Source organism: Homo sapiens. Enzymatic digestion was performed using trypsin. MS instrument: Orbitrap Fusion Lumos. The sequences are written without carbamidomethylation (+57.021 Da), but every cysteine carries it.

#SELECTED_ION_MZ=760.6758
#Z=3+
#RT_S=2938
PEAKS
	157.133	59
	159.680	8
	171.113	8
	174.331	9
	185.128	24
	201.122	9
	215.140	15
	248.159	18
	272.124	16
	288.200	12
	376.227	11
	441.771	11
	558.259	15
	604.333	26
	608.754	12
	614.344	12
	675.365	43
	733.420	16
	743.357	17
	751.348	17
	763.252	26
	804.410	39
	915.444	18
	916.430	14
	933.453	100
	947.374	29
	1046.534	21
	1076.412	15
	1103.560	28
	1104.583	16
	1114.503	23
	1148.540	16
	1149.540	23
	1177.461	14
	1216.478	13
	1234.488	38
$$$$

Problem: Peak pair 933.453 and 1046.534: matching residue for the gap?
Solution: Delta = 113.081; match: leucine or isoleucine (L/I) (residue mass 113.084).

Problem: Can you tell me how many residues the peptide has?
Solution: Peptide length = 20 residues.

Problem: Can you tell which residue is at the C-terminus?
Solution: The residue is lysine (K).

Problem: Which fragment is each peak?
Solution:
- y2, 248.159
- y5, 604.333
- y6, 675.365
- y7, 804.410
- y8, 933.453
- y9, 1046.534
- y10, 1103.560
- b2, 185.128
- b8, 947.374
- b9, 1076.412
- b10, 1177.461
- b11, 1234.488
- y8-H2O, 915.444
- y8-NH3, 916.430
- b11-H2O, 1216.478
- a2, 157.133
- int. GI, 171.113
- int. LT, 215.140

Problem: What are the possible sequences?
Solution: AIEKDDCDETGIEEANELTK
Posterior probability: 99%

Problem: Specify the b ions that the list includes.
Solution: b2, b8, b9, b10 and b11.